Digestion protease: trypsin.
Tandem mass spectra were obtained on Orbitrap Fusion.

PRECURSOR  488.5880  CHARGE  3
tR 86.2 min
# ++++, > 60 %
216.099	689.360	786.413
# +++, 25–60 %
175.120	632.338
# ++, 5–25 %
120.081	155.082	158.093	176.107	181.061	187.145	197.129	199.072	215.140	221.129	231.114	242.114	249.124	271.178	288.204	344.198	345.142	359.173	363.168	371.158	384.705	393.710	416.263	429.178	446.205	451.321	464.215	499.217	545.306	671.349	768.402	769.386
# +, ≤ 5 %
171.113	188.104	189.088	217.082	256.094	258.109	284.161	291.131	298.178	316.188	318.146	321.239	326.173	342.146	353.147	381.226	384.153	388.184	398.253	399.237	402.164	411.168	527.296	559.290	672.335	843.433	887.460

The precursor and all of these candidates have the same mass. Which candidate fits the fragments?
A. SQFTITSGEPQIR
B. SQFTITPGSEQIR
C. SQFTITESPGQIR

Answer: B, SQFTITPGSEQIR. Count of matched b and y ions: 9 for A, 12 for B and 9 for C.

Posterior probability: 99%
Assignments:
- y1, 175.12
- y2, 288.20
- y3, 416.26
- y4, 545.31
- y5, 632.34
- y6, 689.36
- y7, 786.41
- y7^2, 393.71
- y8, 887.46
- b2, 216.10
- b3, 363.17
- b4, 464.22
- y1-NH3, 158.09
- y2-NH3, 271.18
- y3-H2O, 398.25
- y3-NH3, 399.24
- y4-H2O, 527.30
- y6-H2O, 671.35
- y6-NH3, 672.34
- y7-H2O, 768.40
- y7-NH3, 769.39
- y7-H2O^2, 384.71
- b2-NH3, 199.07
- b4-H2O, 446.21
- b5-H2O, 559.29
- a2, 188.10
- int(PG), 155.08
- int(TI-CO), 187.15
- int(SE-CO), 189.09
- int(TI-H2O), 197.13
- int(TI), 215.14
- int(SE), 217.08
- int(FT-CO), 221.13
- int(FT-H2O), 231.11
- int(PGS), 242.11
- int(FT), 249.12
- int(EQ), 258.11
- int(TIT-H2O), 298.18
- int(TIT), 316.19
- int(SEQ), 345.14
- int(PGSE), 371.16
- int(GSEQ), 402.16
- int(PGSEQ), 499.22
- imm(F), 120.08